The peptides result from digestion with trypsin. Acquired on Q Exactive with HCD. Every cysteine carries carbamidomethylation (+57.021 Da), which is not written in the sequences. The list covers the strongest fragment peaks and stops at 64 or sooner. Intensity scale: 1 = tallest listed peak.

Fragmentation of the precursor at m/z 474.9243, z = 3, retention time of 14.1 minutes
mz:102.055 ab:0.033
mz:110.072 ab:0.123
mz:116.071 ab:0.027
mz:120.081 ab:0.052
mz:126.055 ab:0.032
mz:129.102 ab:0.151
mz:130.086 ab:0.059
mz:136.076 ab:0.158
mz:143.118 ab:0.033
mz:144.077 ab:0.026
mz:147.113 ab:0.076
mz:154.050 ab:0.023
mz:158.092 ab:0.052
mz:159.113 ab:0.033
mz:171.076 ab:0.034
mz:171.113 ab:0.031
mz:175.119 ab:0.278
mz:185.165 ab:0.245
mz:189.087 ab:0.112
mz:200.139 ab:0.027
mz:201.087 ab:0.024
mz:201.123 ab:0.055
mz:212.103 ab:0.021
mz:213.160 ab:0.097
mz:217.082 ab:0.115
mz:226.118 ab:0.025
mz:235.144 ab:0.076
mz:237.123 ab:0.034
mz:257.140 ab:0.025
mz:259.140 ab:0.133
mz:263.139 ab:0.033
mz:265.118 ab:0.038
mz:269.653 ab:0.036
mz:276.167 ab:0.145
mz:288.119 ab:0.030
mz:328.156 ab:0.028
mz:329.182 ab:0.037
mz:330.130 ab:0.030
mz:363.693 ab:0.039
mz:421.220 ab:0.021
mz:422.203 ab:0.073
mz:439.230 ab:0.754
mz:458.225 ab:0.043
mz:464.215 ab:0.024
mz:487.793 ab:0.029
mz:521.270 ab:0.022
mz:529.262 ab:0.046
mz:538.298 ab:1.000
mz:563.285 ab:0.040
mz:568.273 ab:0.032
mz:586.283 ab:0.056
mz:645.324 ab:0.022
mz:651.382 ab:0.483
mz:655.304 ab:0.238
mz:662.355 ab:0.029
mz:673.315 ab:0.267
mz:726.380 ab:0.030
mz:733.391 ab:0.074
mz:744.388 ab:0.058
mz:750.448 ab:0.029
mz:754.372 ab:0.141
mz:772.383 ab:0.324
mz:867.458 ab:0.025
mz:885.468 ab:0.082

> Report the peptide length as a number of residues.
The peptide has 13 residues.

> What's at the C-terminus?
It is arginine (R).

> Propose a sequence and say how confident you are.
KAEEAGSVIVYTR [secure, 99%]

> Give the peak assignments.
- 102.055: immonium E
- 136.076: immonium Y
- 158.092: y1-NH3
- 175.119: y1
- 185.165: VI-CO internal
- 200.139: b2
- 201.087: AE internal
- 213.160: VI internal
- 235.144: VY-CO internal
- 237.123: YT-CO internal
- 259.140: y2-NH3
- 263.139: VY internal
- 265.118: YT internal
- 269.653: y4 2+
- 276.167: y2
- 328.156: b7-H2O 2+
- 329.182: b3
- 330.130: AEE internal
- 421.220: y3-H2O
- 422.203: y3-NH3
- 439.230: y3
- 458.225: b4
- 521.270: y4-NH3
- 529.262: b5
- 538.298: y4
- 568.273: b6-H2O
- 586.283: b6
- 645.324: a7
- 651.382: y5
- 655.304: b7-H2O
- 673.315: b7
- 744.388: a8
- 750.448: y6
- 754.372: b8-H2O
- 772.383: b8
- 867.458: b9-H2O
- 885.468: b9
Probable co-eluting peptide: SEAVVDAMK/2 at m/z 475.24, with y1 147.113, b2 217.082, b3 288.119, y4 464.215, y5 563.285, y6 662.355, y7 733.391